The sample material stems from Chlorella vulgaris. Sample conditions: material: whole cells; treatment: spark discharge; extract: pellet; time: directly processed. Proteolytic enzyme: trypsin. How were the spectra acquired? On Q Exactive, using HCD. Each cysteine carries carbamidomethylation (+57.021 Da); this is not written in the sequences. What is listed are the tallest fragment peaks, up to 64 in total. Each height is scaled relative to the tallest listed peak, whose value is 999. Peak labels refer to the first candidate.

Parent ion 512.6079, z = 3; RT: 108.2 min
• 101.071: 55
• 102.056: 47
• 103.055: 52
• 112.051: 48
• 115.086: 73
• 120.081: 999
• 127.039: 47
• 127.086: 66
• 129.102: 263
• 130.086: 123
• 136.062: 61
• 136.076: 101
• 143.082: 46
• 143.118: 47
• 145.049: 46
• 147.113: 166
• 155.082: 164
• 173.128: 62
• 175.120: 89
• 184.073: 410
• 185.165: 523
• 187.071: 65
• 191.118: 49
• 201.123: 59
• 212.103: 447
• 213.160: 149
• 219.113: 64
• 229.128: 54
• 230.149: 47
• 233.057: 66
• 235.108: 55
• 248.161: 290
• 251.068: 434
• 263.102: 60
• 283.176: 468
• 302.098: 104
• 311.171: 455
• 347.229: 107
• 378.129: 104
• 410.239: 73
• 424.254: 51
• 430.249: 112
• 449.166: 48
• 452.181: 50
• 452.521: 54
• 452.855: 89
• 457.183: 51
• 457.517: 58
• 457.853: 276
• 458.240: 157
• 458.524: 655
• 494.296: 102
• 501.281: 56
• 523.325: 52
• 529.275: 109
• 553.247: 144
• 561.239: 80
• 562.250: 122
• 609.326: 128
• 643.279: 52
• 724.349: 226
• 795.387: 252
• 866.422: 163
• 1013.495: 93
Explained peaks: imm(F) = 120.081 | y1-H2O = 129.102 | y1-NH3 = 130.086 | y1 = 147.113 | a2 = 185.165 | int(PGG) = 212.103 | b2 = 213.160 | y2-H2O = 230.149 | y2 = 248.161 | int(ADD) = 302.098 | int(PGGV) = 311.171 | y3 = 347.229 | int(DDF) = 378.129 | b5 = 424.254 | int(ADDF) = 449.166 | int(PGGVF) = 458.240 | y4 = 494.296 | b6 = 523.325 | int(PGGVFA) = 529.275 | y5 = 609.326 | y6 = 724.349 | y7 = 795.387 | y8 = 866.422 | y9 = 1013.495
Candidate: VLPGGVFAADDFVTK
Assignment confidence: 0.99
Mods: none | Explained intensity: 53% | Backbone bonds with an ion: 11 of 14 | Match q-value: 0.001 | Taxon: Chlorella vulgaris | Neutral mass: 1534.802 Da | Peptide ends: one end was not made by the enzyme | Residues whose order the peaks leave open: V1-L2, P3-G5